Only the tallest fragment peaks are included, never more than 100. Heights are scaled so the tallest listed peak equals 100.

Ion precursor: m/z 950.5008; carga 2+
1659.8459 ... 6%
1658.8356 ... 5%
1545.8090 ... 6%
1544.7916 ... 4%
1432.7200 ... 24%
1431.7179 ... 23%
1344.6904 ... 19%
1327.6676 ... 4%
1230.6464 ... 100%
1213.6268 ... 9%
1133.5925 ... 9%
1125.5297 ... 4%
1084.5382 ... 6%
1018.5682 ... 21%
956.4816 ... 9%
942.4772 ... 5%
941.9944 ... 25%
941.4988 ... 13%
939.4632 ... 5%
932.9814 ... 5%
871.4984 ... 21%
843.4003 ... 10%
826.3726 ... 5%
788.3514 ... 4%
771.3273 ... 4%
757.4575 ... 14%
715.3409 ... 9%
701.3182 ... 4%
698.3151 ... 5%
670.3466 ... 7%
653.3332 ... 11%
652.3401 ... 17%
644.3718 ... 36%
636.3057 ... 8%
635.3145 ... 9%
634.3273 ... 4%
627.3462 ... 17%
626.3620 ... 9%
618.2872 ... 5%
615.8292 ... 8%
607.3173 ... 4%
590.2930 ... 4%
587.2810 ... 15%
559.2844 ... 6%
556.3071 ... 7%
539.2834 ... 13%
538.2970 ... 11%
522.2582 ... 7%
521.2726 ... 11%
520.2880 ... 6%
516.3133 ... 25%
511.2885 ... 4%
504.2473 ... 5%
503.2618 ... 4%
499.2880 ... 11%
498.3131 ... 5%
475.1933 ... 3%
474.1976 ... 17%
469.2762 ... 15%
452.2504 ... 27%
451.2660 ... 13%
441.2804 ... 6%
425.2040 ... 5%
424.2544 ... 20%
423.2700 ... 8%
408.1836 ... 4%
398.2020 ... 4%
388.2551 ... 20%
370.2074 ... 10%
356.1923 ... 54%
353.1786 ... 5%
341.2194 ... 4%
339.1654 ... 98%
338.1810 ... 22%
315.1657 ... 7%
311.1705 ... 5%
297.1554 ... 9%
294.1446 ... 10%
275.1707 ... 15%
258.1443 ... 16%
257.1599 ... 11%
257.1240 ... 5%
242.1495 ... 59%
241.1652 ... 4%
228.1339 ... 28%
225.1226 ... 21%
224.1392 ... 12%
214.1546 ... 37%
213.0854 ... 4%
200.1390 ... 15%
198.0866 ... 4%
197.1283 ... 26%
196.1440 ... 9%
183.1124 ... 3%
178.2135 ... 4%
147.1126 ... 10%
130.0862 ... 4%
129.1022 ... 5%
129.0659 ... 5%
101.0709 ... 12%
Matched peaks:
101.07 a1
129.10 y1-H2O
130.09 y1-NH3
147.11 y1
200.14 LN-CO internal
213.09 PD internal
214.15 a2
224.14 b2-H2O
225.12 b2-NH3
228.13 LN internal
242.15 b2
257.12 QQ internal
257.16 y2-H2O
258.14 y2-NH3
275.17 y2
297.16 NLS-H2O internal
315.17 NLS internal
338.18 b3-H2O
339.17 b3-NH3
341.22 LNL internal
356.19 b3
370.21 IQQ internal
388.26 y3
441.28 a4
451.27 b4-H2O
452.25 b4-NH3
469.28 b4
474.20 NPDF internal
475.19 NPDF internal isotope
499.29 y4-NH3
503.26 FNIQ internal
516.31 y4
538.30 b5-H2O
539.28 b5-NH3
556.31 b5
587.28 PDFNI internal
607.32 y10-NH3++
615.83 y10++
627.35 y5-NH3
644.37 y5
652.34 b6-H2O
653.33 b6-H2O isotope
670.35 b6
715.34 PDFNIQ internal
757.46 y6
871.50 y7
941.50 p-H2O++
941.99 p-H2O++ isotope
1018.57 y8
1125.53 b10-H2O
1133.59 y9
1213.63 y10-NH3
1230.65 y10
1327.67 y11-NH3
1344.69 y11
1431.72 y12
1432.72 y12 isotope
1544.79 y13
1545.81 y13 isotope
1658.84 y14
1659.85 y14 isotope
Likeliest peptide: QLNLSNPDFNIQQLQK, 0.99
Modifications: none | Elemental formula: C83H134N24O27 | Calculated mass: 1898.9850 Da | Precursor error: +1.1 ppm | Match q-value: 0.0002 | Residues whose order the peaks leave open: Q1-L2

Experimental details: Experimental condition: run type: standard; material: synthetic tryptic peptide pool. Acquisition: HCD on Orbitrap Fusion ETD. Material: synthetic peptides.